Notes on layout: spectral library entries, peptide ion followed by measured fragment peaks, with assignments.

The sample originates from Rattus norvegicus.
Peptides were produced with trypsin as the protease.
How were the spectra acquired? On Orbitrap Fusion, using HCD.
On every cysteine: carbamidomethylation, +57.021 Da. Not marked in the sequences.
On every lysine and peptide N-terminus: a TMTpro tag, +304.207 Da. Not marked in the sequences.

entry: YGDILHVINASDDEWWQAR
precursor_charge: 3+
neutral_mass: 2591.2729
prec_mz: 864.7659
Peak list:
m/z:120.081, height:11
m/z:136.076, height:13, annotation:immonium Y
m/z:158.092, height:29, annotation:y1-NH3+
m/z:159.092, height:84, annotation:immonium W
m/z:164.118, height:28
m/z:166.061, height:18
m/z:170.060, height:12
m/z:175.119, height:121, annotation:y1+
m/z:185.165, height:18
m/z:186.087, height:57, annotation:int NA
m/z:190.134, height:13
m/z:209.140, height:103, annotation:int HV-CO
m/z:223.155, height:27, annotation:int LH-CO
m/z:228.134, height:11, annotation:int IN
m/z:229.118, height:11, annotation:int DI
m/z:230.170, height:32
m/z:233.180, height:11
m/z:234.123, height:18
m/z:237.134, height:76, annotation:int HV
m/z:245.077, height:15, annotation:int DE
m/z:246.156, height:35, annotation:y2+
m/z:251.150, height:43, annotation:int LH
m/z:257.160, height:23
m/z:285.155, height:56
m/z:288.202, height:10
m/z:298.118, height:30
m/z:305.214, height:29, annotation:tag ion
m/z:315.145, height:30, annotation:int WQ
m/z:316.114, height:37
m/z:327.202, height:10, annotation:int VIN
m/z:332.208, height:52
m/z:339.177, height:17
m/z:340.161, height:11
m/z:350.218, height:29, annotation:int LHV
m/z:357.188, height:22, annotation:y3-NH3+
m/z:364.234, height:31, annotation:int ILH
m/z:373.165, height:14, annotation:int WW
m/z:374.214, height:38, annotation:y3+
m/z:414.198, height:26
m/z:418.298, height:10
m/z:431.156, height:13, annotation:int DEW
m/z:440.282, height:37, annotation:a1+
m/z:451.319, height:26
m/z:468.277, height:97, annotation:b1+
m/z:480.285, height:17
m/z:484.198, height:11
m/z:488.282, height:52
m/z:502.280, height:267, annotation:b6++
m/z:525.299, height:30, annotation:b2+
m/z:526.240, height:14
m/z:537.817, height:14
m/z:542.326, height:13
m/z:543.241, height:11
m/z:543.267, height:24, annotation:y4-NH3+
m/z:551.814, height:40, annotation:b7++
m/z:560.294, height:55, annotation:y4+
m/z:568.341, height:10
m/z:600.262, height:33
m/z:633.214, height:10
m/z:639.322, height:32
m/z:640.326, height:893, annotation:b3+
m/z:725.415, height:57, annotation:a4+
m/z:729.345, height:11, annotation:y5-NH3+
m/z:746.371, height:112, annotation:y5+
m/z:752.407, height:13
m/z:752.425, height:15
m/z:753.409, height:748, annotation:b4+
m/z:803.418, height:51
m/z:838.499, height:79, annotation:a5+
m/z:848.483, height:12, annotation:b5-H2O+
m/z:857.405, height:22, annotation:y6-H2O+
m/z:866.493, height:999, annotation:b5+
m/z:875.415, height:204, annotation:y6+
m/z:916.502, height:18
m/z:917.507, height:19
m/z:975.559, height:13, annotation:a6+
m/z:990.442, height:135, annotation:y7+
m/z:1003.552, height:21, annotation:b6+
m/z:1015.570, height:17
m/z:1016.574, height:30
m/z:1105.469, height:27, annotation:y8+
m/z:1192.501, height:66, annotation:y9+
m/z:1263.537, height:58, annotation:y10+
m/z:1360.556, height:45, annotation:y11-NH3+
m/z:1361.557, height:45, annotation:y11-NH3+ isotope
m/z:1377.580, height:96, annotation:y11+
m/z:1388.552, height:10
m/z:1472.654, height:10, annotation:y12-H2O+
m/z:1473.644, height:21, annotation:y12-NH3+
m/z:1490.664, height:139, annotation:y12+
m/z:1491.667, height:143, annotation:y12+ isotope
m/z:1501.634, height:11
m/z:1502.638, height:13
m/z:1572.712, height:12, annotation:y13-NH3+
m/z:1589.732, height:44, annotation:y13+
m/z:1590.736, height:59, annotation:y13+ isotope
m/z:1726.795, height:14, annotation:y14+
m/z:1727.798, height:20, annotation:y14+ isotope
Probability correct: 0.99

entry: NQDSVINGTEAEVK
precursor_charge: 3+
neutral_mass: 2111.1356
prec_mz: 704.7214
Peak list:
m/z:141.066, height:48, annotation:int GT-H2O
m/z:144.077, height:23, annotation:int NG-CO
m/z:155.082, height:44
m/z:159.077, height:36, annotation:int GT
m/z:172.072, height:94, annotation:int NG
m/z:173.092, height:68, annotation:int EA-CO
m/z:183.077, height:50, annotation:int EA-H2O
m/z:183.113, height:53
m/z:185.165, height:22
m/z:201.087, height:117, annotation:int EA
m/z:201.124, height:13
m/z:203.103, height:26, annotation:int TE-CO
m/z:210.088, height:36
m/z:211.083, height:24
m/z:213.087, height:28, annotation:int TE-H2O
m/z:220.072, height:32
m/z:228.135, height:67, annotation:int IN
m/z:230.171, height:163
m/z:231.098, height:62, annotation:int TE
m/z:233.181, height:78
m/z:238.083, height:78
m/z:242.114, height:23
m/z:255.109, height:196, annotation:int NGT-H2O
m/z:256.093, height:38
m/z:260.165, height:21
m/z:270.109, height:64
m/z:273.120, height:32, annotation:int NGT
m/z:274.162, height:49
m/z:284.125, height:34, annotation:int DSV-H2O
m/z:285.156, height:46, annotation:int ING
m/z:291.646, height:12
m/z:296.089, height:21
m/z:302.135, height:30, annotation:int DSV
m/z:303.332, height:14
m/z:305.215, height:145, annotation:tag ion
m/z:312.119, height:25, annotation:int EAE-H2O
m/z:314.649, height:26
m/z:321.120, height:12
m/z:323.162, height:22
m/z:323.172, height:20
m/z:330.130, height:22, annotation:int EAE
m/z:331.676, height:78
m/z:339.131, height:26
m/z:340.155, height:34
m/z:341.146, height:22
m/z:341.183, height:25
m/z:349.115, height:28
m/z:349.160, height:18
m/z:350.183, height:19
m/z:351.167, height:68
m/z:357.674, height:64
m/z:366.141, height:12
m/z:366.187, height:132
m/z:367.125, height:35
m/z:368.194, height:27
m/z:369.178, height:25
m/z:375.192, height:96
m/z:384.152, height:50
m/z:388.289, height:58
m/z:391.263, height:25, annotation:a1+
m/z:401.723, height:53
m/z:415.721, height:102
m/z:419.258, height:188, annotation:b1+
m/z:424.726, height:12
m/z:436.284, height:38
m/z:438.163, height:26
m/z:450.318, height:33
m/z:451.321, height:999, annotation:y1+
m/z:461.305, height:21
m/z:470.189, height:20
m/z:473.200, height:12
m/z:480.210, height:12
m/z:519.322, height:22, annotation:a2+
m/z:547.317, height:120, annotation:b2+
m/z:549.388, height:19
m/z:550.390, height:515, annotation:y2+
m/z:566.801, height:89
m/z:645.317, height:12, annotation:b3-NH3+
m/z:661.422, height:73, annotation:y3-H2O+
m/z:662.344, height:409, annotation:b3+
m/z:679.432, height:259, annotation:y3+
m/z:721.381, height:72, annotation:a4+
m/z:731.366, height:432, annotation:b4-H2O+
m/z:748.374, height:25
m/z:749.376, height:716, annotation:b4+
m/z:750.469, height:231, annotation:y4+
m/z:802.440, height:40
m/z:820.450, height:270, annotation:a5+
m/z:830.434, height:192, annotation:b5-H2O+
m/z:847.444, height:29, annotation:y13++
m/z:848.444, height:995, annotation:b5+
m/z:861.501, height:25, annotation:y5-H2O+
m/z:879.512, height:59, annotation:y5+
m/z:933.532, height:33, annotation:a6+
m/z:961.530, height:262, annotation:b6+
m/z:978.557, height:26
m/z:1037.579, height:21, annotation:y7+
m/z:1075.572, height:59, annotation:b7+
m/z:1132.594, height:25, annotation:b8+
m/z:1253.705, height:12
Probability correct: 0.99

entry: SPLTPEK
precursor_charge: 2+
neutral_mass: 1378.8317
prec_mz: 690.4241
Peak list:
m/z:147.113, height:12
m/z:175.119, height:20
m/z:175.156, height:41
m/z:183.149, height:46, annotation:int PL-CO
m/z:199.108, height:20, annotation:int TP
m/z:211.144, height:64, annotation:int PL
m/z:215.139, height:16, annotation:int LT
m/z:222.157, height:18
m/z:230.170, height:256
m/z:232.177, height:25
m/z:233.180, height:50
m/z:248.194, height:69
m/z:251.204, height:14
m/z:268.165, height:13
m/z:293.194, height:19
m/z:294.181, height:20, annotation:int PLT-H2O
m/z:295.194, height:15
m/z:301.556, height:27
m/z:304.230, height:21
m/z:305.214, height:233, annotation:tag ion
m/z:312.192, height:37, annotation:int PLT
m/z:322.241, height:14
m/z:323.225, height:29
m/z:339.211, height:12
m/z:348.256, height:29
m/z:362.235, height:54
m/z:364.251, height:252, annotation:a1+
m/z:373.208, height:25
m/z:374.235, height:69
m/z:379.263, height:20
m/z:388.288, height:89
m/z:391.243, height:22
m/z:392.246, height:846, annotation:b1+
m/z:405.229, height:12
m/z:414.278, height:13
m/z:427.299, height:44
m/z:434.257, height:14
m/z:448.252, height:52
m/z:450.317, height:14
m/z:451.320, height:426, annotation:y1+
m/z:471.289, height:12, annotation:b2-H2O+
m/z:489.267, height:20
m/z:489.300, height:15, annotation:b2+
m/z:503.266, height:32
m/z:517.280, height:23
m/z:519.290, height:41
m/z:520.294, height:71
m/z:523.297, height:13
m/z:538.286, height:14, annotation:int PLTPE
m/z:547.372, height:18
m/z:548.372, height:53
m/z:562.352, height:19, annotation:y2-H2O+
m/z:574.388, height:121, annotation:a3+
m/z:579.378, height:24
m/z:580.363, height:65, annotation:y2+
m/z:584.373, height:15, annotation:b3-H2O+
m/z:590.347, height:16
m/z:602.383, height:239, annotation:b3+
m/z:604.326, height:11
m/z:620.335, height:12
m/z:621.341, height:16
m/z:631.410, height:11
m/z:641.395, height:13
m/z:659.404, height:90, annotation:y3-H2O+
m/z:659.440, height:20
m/z:670.355, height:11
m/z:675.436, height:72, annotation:a4+
m/z:676.412, height:18
m/z:677.415, height:999, annotation:y3+
m/z:684.390, height:14
m/z:685.421, height:72, annotation:b4-H2O+
m/z:703.431, height:240, annotation:b4+
m/z:721.381, height:17
m/z:734.437, height:45
m/z:759.438, height:21
m/z:760.451, height:24, annotation:y4-H2O+
m/z:770.436, height:15
m/z:778.463, height:197, annotation:y4+
m/z:813.465, height:14
m/z:814.463, height:19
m/z:828.463, height:14
m/z:830.474, height:20
m/z:831.477, height:45
m/z:891.545, height:16, annotation:y5+
m/z:901.529, height:15, annotation:a6+
m/z:929.528, height:34, annotation:b6+
m/z:944.572, height:25
m/z:947.534, height:13
m/z:970.590, height:34, annotation:y6-H2O+
m/z:988.600, height:222, annotation:y6+
m/z:1075.631, height:20
m/z:1126.619, height:12
m/z:1203.701, height:12
m/z:1204.700, height:17
m/z:1205.703, height:23
m/z:1218.698, height:13
m/z:1219.701, height:38
m/z:1221.713, height:45
m/z:1222.715, height:89
m/z:1223.715, height:110
Probability correct: 0.99